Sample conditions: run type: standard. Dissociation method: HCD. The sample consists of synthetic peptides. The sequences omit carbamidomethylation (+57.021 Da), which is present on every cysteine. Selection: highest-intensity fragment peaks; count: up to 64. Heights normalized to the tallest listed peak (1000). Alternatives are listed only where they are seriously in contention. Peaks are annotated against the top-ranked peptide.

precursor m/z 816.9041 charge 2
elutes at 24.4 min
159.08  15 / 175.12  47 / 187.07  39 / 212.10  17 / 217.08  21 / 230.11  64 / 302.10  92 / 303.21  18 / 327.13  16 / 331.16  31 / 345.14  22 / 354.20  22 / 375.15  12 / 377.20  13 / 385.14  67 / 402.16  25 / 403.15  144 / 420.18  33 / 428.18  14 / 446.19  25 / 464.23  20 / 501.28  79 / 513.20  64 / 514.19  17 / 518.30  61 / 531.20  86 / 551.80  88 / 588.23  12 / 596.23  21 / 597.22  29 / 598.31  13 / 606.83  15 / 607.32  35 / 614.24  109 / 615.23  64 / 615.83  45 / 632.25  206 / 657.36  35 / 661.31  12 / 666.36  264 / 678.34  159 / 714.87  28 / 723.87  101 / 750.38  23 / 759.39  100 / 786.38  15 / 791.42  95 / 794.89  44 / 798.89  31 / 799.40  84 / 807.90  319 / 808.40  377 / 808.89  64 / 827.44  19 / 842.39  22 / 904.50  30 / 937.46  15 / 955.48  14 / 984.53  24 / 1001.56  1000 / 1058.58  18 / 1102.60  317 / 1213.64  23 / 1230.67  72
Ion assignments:
159.08	a2
175.12	y1
187.07	b2
212.10	int TQ-H2O
217.08	int DT
230.11	int TQ
302.10	b3
303.21	y2
327.13	int DTQ-H2O
331.16	int TQT
345.14	int DTQ
375.15	a4
385.14	b4-H2O
403.15	b4
446.19	int DTQT
501.28	y8 2+
513.20	b5-H2O
518.30	y4
531.20	b5
551.80	y9 2+
606.83	y10-H2O 2+
607.32	y10-NH3 2+
614.24	b6-H2O
615.23	b6-NH3
615.83	y10 2+
632.25	b6
657.36	y11-H2O 2+
661.31	y5-NH3
666.36	y11 2+
678.34	y5
714.87	y12-H2O 2+
723.87	y12 2+
750.38	y13-H2O 2+
759.39	y13 2+
791.42	y6
807.90	p-H2O 2+
808.40	p-NH3 2+
842.39	b8
904.50	y7
937.46	b9-H2O
955.48	b9
984.53	y8-NH3
1001.56	y8
1102.60	y9
1213.64	y10-NH3
1230.67	y10
Peptide call: DADTQTPLLCSQKR
Est. probability: 0.99
Next best: -
PTMs: only the fixed ones
Calculated mass: 1631.7937 Da
Precursor error: -0.0 ppm
Intensity explained: 90%
Bond coverage: 12 of 13